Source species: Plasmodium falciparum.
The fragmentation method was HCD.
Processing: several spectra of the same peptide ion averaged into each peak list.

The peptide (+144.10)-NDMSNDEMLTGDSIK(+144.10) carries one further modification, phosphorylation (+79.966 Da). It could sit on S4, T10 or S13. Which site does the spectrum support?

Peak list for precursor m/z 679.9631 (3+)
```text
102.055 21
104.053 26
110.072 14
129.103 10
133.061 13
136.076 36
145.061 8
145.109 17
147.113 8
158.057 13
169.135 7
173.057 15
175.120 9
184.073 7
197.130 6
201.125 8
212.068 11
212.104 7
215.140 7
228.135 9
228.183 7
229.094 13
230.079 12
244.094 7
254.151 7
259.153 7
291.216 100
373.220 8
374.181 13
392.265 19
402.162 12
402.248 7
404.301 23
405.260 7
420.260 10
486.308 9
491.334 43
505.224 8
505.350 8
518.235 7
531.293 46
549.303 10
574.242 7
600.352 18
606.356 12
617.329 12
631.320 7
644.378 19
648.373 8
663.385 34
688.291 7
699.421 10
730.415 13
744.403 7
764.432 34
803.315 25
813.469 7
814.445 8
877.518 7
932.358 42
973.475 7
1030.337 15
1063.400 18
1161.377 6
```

For y6+ at 764.432, y7+ at 877.518 and b7+ at 1030.337, S4 gives a match and placement on T10 gives none. Compatible with y3+ at 491.334, y5+ at 663.385 and y6+ at 764.432: S4. Not compatible: S13. The site is S4, and the peptide is written (+144.10)-NDMS(+79.97)NDEMLTGDSIK(+144.10).

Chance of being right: 0.99
Annotation:
102.06 imm E
104.05 imm M
145.06 int GD-CO
145.11 whole tag
173.06 int GD
197.13 int LT-H2O
201.13 int SI
215.14 int LT
230.08 int ND
259.15 b1+
291.22 y1+
374.18 b2+
404.30 y2+
491.33 y3+
505.22 b3+
574.24 b4-H3PO4+
606.36 y4+
663.39 y5+
688.29 b5-H3PO4+
764.43 y6+
803.32 b6-H3PO4+
877.52 y7+
932.36 b7-H3PO4+
1030.34 b7+
1063.40 b8-H3PO4+
1161.38 b8+